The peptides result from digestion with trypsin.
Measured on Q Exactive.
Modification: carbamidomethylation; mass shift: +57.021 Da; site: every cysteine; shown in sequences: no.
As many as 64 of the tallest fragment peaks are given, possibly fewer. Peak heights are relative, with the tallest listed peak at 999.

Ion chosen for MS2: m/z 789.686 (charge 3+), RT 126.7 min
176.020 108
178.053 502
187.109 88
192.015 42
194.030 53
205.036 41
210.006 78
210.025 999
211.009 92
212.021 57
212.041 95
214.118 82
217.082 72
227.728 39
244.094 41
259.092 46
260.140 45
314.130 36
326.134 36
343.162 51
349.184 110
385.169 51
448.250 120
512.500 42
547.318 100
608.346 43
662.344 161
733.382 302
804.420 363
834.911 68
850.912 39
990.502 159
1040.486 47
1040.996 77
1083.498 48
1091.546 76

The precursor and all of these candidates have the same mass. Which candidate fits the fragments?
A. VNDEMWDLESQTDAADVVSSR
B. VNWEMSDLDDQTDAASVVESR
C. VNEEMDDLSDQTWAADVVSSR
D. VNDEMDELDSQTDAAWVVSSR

Candidate C.

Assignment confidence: very strong, 99%
Marked peaks:
* 804.420 = y8
* 733.382 = y7
* 662.344 = y6
* 990.502 = y9
* 448.250 = y4
* 349.184 = y3
* 547.318 = y5
* 214.118 = b2
* 1091.546 = y10
* 343.162 = b3
* 326.134 = b3-17